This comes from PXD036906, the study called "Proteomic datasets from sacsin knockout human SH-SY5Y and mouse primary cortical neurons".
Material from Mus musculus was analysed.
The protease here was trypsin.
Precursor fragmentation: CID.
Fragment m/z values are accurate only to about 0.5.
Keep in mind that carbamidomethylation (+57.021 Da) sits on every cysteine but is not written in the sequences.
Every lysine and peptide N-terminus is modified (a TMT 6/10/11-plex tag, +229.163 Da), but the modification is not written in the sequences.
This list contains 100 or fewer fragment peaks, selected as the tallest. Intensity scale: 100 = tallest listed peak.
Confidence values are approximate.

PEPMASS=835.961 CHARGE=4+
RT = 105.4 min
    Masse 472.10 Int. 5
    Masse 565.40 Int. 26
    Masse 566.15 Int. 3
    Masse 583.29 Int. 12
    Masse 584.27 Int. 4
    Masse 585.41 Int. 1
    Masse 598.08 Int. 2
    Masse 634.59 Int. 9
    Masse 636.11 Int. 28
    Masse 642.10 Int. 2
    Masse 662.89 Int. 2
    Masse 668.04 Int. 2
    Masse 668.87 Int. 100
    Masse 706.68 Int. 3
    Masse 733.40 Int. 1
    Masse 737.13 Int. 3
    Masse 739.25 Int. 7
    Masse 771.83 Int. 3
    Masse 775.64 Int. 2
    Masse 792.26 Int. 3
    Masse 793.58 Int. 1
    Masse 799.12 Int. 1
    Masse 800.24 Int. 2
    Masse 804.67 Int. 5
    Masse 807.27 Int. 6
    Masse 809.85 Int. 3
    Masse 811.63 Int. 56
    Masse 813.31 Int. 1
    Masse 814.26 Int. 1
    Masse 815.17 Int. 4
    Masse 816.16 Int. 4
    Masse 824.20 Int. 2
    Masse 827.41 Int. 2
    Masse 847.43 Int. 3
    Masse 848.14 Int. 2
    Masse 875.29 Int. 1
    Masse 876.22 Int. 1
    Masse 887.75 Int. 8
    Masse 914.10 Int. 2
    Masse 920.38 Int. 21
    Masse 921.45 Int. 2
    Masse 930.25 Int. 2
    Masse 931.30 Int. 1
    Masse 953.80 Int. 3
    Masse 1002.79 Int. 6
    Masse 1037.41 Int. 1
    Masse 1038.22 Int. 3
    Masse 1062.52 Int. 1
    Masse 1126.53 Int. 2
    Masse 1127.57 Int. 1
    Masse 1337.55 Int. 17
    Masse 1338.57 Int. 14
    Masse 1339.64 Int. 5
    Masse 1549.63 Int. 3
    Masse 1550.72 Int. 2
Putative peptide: LELKPIDKS(+79.97)PDPNPVMTDTPIPR 99%
Mods: phosphorylation on S9; Chemical formula: C138[13C]12H250N32[15N]3O45PS; Matched intensity: 79%; Bond coverage: 7 of 22; Protein match: Neogenin (Neo1, P97798); Protein's organism: Mus musculus; Precursor neutral mass: 3339.815 Da
Fragment ions:
b11+++	668.87
parent-H3PO4++++	811.63
b11-H3PO4+++	636.11
y5-H2O	565.40
b18+++	920.38
y12	1337.55
y12 iso1	1338.57
y5	583.29
b7++	634.59
b18-H3PO4+++ or b9-H2O++	887.75
b2	472.10
y5 iso1	584.27
y5-NH3	566.15
b9-H3PO4++	847.43
y15-H3PO4++	809.85
y14	1549.63
y10	1126.53
y8	930.25
y14 iso1	1550.72
y8 iso1	931.30
y10 iso1	1127.57